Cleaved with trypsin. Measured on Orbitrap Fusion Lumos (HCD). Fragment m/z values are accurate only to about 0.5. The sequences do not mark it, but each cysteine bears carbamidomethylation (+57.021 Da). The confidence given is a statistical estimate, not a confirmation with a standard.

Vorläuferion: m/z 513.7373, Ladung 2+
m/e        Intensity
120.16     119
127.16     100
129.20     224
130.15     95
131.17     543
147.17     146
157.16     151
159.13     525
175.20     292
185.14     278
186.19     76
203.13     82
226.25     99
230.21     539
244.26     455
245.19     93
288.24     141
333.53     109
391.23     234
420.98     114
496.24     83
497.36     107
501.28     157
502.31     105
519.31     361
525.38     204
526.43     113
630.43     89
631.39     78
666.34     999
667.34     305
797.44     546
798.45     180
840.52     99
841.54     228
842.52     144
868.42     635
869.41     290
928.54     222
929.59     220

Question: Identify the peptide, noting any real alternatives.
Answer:
  SAAMFQSER 0.99

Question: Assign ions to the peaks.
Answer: [(120.16, "imm. F"), (131.17, "a2"), (157.16, "y1-H2O"), (159.13, "b2"), (175.20, "y1"), (230.21, "b3"), (391.23, "y3"), (501.28, "y4-H2O"), (519.31, "y4"), (666.34, "y5"), (667.34, "y5+i"), (797.44, "y6"), (798.45, "y6+i"), (868.42, "y7"), (869.41, "y7+i")]